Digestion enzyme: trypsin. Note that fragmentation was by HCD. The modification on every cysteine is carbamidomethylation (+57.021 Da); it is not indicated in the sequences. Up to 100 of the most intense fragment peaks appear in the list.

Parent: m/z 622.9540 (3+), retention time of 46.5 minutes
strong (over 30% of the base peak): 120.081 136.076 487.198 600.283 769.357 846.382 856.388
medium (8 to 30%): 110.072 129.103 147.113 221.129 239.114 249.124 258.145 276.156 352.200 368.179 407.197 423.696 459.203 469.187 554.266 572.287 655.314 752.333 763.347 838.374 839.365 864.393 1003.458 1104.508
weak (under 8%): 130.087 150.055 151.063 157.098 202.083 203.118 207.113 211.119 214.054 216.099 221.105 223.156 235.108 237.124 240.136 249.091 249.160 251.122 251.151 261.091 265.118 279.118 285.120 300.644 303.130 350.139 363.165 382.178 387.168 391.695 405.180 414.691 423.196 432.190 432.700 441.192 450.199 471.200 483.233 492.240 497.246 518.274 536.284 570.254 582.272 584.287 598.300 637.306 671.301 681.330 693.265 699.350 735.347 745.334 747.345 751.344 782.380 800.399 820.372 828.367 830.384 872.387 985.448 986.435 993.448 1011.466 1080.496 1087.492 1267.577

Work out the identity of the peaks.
{"147.11": "y1 +K", "276.16": "y2 +E", "407.20": "y3 +M", "554.27": "y4 +F", "655.31": "y5 +T", "769.36": "y6 +N", "856.39": "y7 +S", "1003.46": "y8 +F", "1104.51": "y9 +T", "1267.58": "y10 +Y", "249.09": "b2 +TM(ox)", "350.14": "b3 +T", "487.20": "b4 +H", "600.28": "b5 +I", "300.64": "b5^2", "763.35": "b6 +Y", "382.18": "b6^2", "864.39": "b7 +T", "432.70": "b7^2", "1011.47": "b8 +F", "129.10": "y1-H2O", "130.09": "y1-NH3", "258.15": "y2-H2O", "637.31": "y5-H2O", "751.34": "y6-H2O", "752.33": "y6-NH3", "838.37": "y7-H2O", "839.37": "y7-NH3", "985.45": "y8-H2O", "986.44": "y8-NH3", "469.19": "b4-H2O", "536.28": "b5-CH4SO", "582.27": "b5-H2O", "699.35": "b6-CH4SO", "745.33": "b6-H2O", "800.40": "b7-CH4SO", "846.38": "b7-H2O", "423.70": "b7-H2O^2", "993.45": "b8-H2O", "459.20": "a4", "572.29": "a5", "735.35": "a6", "202.08": "internal SN", "207.11": "internal FS-CO", "211.12": "internal TH-CO", "216.10": "internal NT", "221.11": "internal TH-H2O", "221.13": "internal TF-CO", "223.16": "internal HI-CO", "235.11": "internal FS", "237.12": "internal YT-CO", "239.11": "internal TH", "249.12": "internal TF", "251.12": "internal FM-CO", "251.15": "internal HI", "261.09": "internal ME", "265.12": "internal YT", "279.12": "internal FM", "285.12": "internal SNT-H2O", "303.13": "internal SNT", "352.20": "internal THI", "363.17": "internal NTF", "450.20": "internal TFSN", "110.07": "immonium H", "120.08": "immonium F", "136.08": "immonium Y"}

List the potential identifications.
TM(ox)THIYTFSNTFMEK
Estimated confidence: 99%
Close rivals: none

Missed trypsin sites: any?
Missed cleavages: none.

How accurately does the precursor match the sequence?
Theoretical m/z 622.9515; mass error +3.9 ppm.

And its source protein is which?
E3 ubiquitin-protein ligase TRIM69 (TRIM69, Q86WT6), residues 461 to 475.